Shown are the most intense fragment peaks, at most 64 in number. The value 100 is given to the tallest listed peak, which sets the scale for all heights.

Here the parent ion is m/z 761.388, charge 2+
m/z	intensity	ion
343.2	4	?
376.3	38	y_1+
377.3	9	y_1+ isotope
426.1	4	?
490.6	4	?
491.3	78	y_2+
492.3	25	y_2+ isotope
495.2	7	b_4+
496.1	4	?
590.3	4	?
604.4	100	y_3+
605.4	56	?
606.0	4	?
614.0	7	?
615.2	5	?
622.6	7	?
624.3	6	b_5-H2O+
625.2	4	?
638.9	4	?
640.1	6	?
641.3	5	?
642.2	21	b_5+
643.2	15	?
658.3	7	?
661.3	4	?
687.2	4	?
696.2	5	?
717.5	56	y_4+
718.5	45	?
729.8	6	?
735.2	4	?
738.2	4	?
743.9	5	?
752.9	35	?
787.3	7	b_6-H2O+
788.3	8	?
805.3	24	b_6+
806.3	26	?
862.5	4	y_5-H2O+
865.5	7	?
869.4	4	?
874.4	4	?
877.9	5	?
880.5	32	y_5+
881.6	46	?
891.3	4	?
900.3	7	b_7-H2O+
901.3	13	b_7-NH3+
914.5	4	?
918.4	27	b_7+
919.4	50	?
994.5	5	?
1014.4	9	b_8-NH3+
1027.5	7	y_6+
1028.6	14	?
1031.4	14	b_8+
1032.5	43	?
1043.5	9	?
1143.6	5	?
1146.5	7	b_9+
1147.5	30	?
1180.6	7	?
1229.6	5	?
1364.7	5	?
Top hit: YDTDFYILDK[TMT6plex] - almost certain, 99%
Molecular formula: C69[13C]4H105N12[15N]O22 | Calculated mass: 1520.7602 Da | From protein: Aspartate--tRNA ligase, cytoplasmic (DARS1, P14868) | Residues: 384-393 | Organism: Homo sapiens

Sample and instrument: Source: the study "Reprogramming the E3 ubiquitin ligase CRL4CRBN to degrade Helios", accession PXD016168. This one is from Homo sapiens. Sample conditions: run type: fraction series; strain: Jurkat; material: cells; health: T-cell acute lymphoblastic leukemia cell line; time: 4 hours; tmt channels: vehicle (DMSO) x3, ALV1 1 µM, ALV2 1 µM; fraction: 5. The peptides come from proteins digested with trypsin. How were the spectra acquired? On Orbitrap Fusion Lumos, using CID. The fragment scans are low resolution (about ±0.5 m/z).